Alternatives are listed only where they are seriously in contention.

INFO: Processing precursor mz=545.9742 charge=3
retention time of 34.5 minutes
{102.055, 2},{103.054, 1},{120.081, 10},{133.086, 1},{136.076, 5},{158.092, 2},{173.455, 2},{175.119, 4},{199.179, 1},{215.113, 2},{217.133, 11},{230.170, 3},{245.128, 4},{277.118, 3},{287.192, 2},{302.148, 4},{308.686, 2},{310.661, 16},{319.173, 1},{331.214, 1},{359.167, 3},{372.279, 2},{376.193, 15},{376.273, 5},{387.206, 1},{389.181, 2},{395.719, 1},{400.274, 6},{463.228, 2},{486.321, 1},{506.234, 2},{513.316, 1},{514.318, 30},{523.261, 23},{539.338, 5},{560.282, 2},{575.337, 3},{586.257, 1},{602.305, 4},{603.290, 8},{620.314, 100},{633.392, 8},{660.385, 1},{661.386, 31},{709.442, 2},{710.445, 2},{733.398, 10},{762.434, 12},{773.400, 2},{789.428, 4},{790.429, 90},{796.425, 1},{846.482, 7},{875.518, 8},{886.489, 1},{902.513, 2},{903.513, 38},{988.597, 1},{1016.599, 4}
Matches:
#1 (tmt)-GLNFELLPFGSGR, probability 0.99
Mods: a TMT 6/10/11-plex tag on the N-terminus
Elemental formula: C73[13C]4H119N18[15N]O20
Mass error: +1.5 ppm
Bond coverage: 11 of 12
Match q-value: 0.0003
Measured neutral mass: 1634.901 Da
Fragment annotation:
102.055: immonium E
120.081: immonium F
158.092: y1-17
175.119: y1
215.113: y2-17
217.133: int PF-28
230.170: tag ion
245.128: int PF
277.118: int FE
287.192: b1
302.148: y3-17
310.661: y6^2+
319.173: y3
359.167: y4-17
372.279: a2
376.193: y4
389.181: int PFGS
400.274: b2
486.321: a3
506.234: y5-17
514.318: b3
523.261: y5
602.305: y6-18
603.290: y6-17
620.314: y6
633.392: a4
661.386: b4
733.398: y7
762.434: a5
773.400: b5-17
790.429: b5
846.482: y8
875.518: a6
886.489: b6-17
903.513: b6
988.597: a7
1016.599: b7

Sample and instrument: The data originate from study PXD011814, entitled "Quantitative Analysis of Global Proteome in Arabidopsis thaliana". Biological source: Arabidopsis thaliana. Sample details: material: seedling. Proteins were subjected to digestion with trypsin. How were the spectra acquired? On Q Exactive, using HCD.